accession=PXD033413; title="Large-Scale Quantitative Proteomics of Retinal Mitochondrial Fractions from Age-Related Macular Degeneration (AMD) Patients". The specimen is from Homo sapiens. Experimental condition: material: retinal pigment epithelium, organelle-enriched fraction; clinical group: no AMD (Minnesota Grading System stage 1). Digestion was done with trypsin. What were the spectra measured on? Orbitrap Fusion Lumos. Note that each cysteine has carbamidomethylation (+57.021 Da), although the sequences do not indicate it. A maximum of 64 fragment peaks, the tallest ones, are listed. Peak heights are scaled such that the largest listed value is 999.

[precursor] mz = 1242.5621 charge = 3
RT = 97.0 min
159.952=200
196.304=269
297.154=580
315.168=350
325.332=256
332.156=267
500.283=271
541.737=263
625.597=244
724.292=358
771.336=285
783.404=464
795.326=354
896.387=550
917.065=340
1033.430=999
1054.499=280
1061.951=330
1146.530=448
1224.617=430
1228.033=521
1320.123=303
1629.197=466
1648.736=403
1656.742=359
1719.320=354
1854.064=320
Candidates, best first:
* VSQVGGQTSDEALSMLSEGSDASTIEIHTASESCNK - toss-up
Labelled peaks: b3-H2O at 297.154; b3 at 315.168; y6 at 724.292; y7 at 795.326; y8 at 896.387; y9 at 1033.430; y20++ at 1061.951; y10 at 1146.530; y32++ at 1656.742